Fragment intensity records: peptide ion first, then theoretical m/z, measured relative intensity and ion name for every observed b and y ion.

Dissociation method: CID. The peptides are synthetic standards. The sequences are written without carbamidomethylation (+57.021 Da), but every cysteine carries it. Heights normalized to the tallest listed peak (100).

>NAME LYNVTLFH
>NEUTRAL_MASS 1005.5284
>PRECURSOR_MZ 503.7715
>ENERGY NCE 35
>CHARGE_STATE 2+
Mass,INTENSITY,annotation
156.077,6,y(1)
277.155,30,b(2)
303.145,8,y(2)
365.698,3,y(6)++
391.198,18,b(3)
416.229,10,y(3)
447.229,3,y(7)++
490.266,21,b(4)
517.277,42,y(4)
591.314,4,b(5)
616.345,21,y(5)
704.398,3,b(6)
730.388,100,y(6)
851.466,2,b(7)
893.452,6,y(7)

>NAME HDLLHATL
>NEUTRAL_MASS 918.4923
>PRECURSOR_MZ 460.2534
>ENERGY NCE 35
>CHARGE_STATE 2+
Mass,INTENSITY,annotation
233.150,15,y(2)
253.093,9,b(2)
304.187,4,y(3)
308.664,38,b(5)++
344.182,46,b(6)++
366.177,3,b(3)
394.706,100,b(7)++
441.246,6,y(4)
479.261,10,b(4)
554.330,2,y(5)
616.320,21,b(5)
667.414,7,y(6)
687.357,23,b(6)
782.441,7,y(7)
788.405,2,b(7)

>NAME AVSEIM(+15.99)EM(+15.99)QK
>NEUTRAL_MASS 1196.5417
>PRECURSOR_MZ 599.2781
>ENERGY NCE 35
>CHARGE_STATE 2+
Mass,INTENSITY,annotation
171.113,1,b(2)
258.145,4,b(3)
275.171,2,y(2)
387.187,6,b(4)
406.188,8,y(6)++
422.207,9,y(3)
470.709,1,y(7)++
500.271,8,b(5)
514.225,100,y(8)++
551.249,18,y(4)
563.760,4,y(9)++
647.307,8,b(6)
698.285,36,y(5)
776.349,6,b(7)
811.369,23,y(6)
923.385,4,b(8)
940.411,10,y(7)
1027.443,37,y(8)
1051.443,6,b(9)

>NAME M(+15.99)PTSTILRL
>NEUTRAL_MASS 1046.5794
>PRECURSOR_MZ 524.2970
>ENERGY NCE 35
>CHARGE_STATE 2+
Mass,INTENSITY,annotation
245.095,83,b(2)
288.203,39,y(2)
346.143,13,b(3)
401.287,70,y(3)
402.253,17,y(7)++
433.175,9,b(4)
450.779,22,y(8)++
458.750,100,b(8)++
514.371,30,y(4)
615.419,39,y(5)
647.307,4,b(6)
702.451,70,y(6)
760.391,4,b(7)
803.499,74,y(7)
900.551,22,y(8)

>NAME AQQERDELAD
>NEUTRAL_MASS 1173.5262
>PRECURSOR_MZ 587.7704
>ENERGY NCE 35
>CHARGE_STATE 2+
Mass,INTENSITY,annotation
200.103,3,b(2)
205.082,7,y(2)
318.166,3,y(3)
328.162,2,b(3)
364.670,3,b(6)++
424.193,1,y(7)++
429.191,4,b(7)++
457.204,4,b(4)
485.733,36,b(8)++
488.223,3,y(8)++
521.252,100,b(9)++
552.252,3,y(9)++
562.235,3,y(5)
613.305,3,b(5)
718.337,3,y(6)
728.332,3,b(6)
847.379,3,y(7)
857.375,9,b(7)
970.459,28,b(8)
975.438,8,y(8)
1041.496,1,b(9)

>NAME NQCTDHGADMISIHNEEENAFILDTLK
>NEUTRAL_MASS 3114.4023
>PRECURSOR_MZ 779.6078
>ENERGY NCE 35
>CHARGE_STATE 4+
Mass,INTENSITY,annotation
361.245,1,y(3)
425.258,3,y(7)++
476.271,8,y(4)
500.183,2,b(9)++
517.798,1,y(9)++
527.558,1,b(14)+++
565.703,2,b(10)++
589.356,25,y(5)
608.586,1,b(16)+++
622.245,3,b(11)++
651.600,3,b(17)+++
694.614,8,b(18)+++
702.440,30,y(6)
732.629,30,b(19)+++
744.700,2,y(19)+++
756.273,100,b(6)
790.833,5,b(14)++
805.331,15,b(21)+++
843.025,9,b(22)+++
847.854,1,b(15)++
849.508,32,y(7)
880.720,7,b(23)+++
905.097,1,y(24)+++
912.375,4,b(16)++
919.062,2,b(24)+++
920.545,5,y(8)
936.971,5,y(16)++
952.745,8,b(25)+++
958.441,11,y(25)+++
976.897,9,b(17)++
990.440,3,b(26)+++
993.513,2,y(17)++
999.358,3,b(9)
1034.588,3,y(9)
1041.418,16,b(18)++
1059.033,1,y(18)++
1098.439,11,b(19)++
1116.546,2,y(19)++
1133.958,35,b(20)++
1207.492,12,b(21)++
1264.034,2,b(22)++

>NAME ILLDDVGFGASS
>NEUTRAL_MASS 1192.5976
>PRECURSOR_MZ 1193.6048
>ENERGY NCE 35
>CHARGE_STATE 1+
Mass,INTENSITY,annotation
455.286,4,b(4)
468.209,3,y(5)
525.230,13,y(6)
570.313,4,b(5)
624.299,16,y(7)
669.382,22,b(6)
726.403,14,b(7)
739.326,8,y(8)
854.353,10,y(9)
873.472,51,b(8)
930.493,22,b(9)
967.437,16,y(10)
1001.530,100,b(10)
1080.521,1,y(11)
1088.562,81,b(11)

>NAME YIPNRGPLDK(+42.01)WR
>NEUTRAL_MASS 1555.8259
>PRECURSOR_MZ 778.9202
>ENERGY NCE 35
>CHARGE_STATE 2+
Mass,INTENSITY,annotation
351.190,3,b(6)++
361.198,4,y(2)
428.737,1,y(6)++
456.259,1,b(8)++
531.304,100,y(3)
535.299,2,y(8)++
592.320,1,y(9)++
640.847,34,y(10)++
644.352,12,b(5)
646.331,6,y(4)
697.389,6,y(11)++
701.373,2,b(6)
759.415,3,y(5)
856.468,6,y(6)
911.510,5,b(8)
913.489,27,y(7)
1026.537,97,b(9)
1196.642,5,b(10)
1382.722,9,b(11)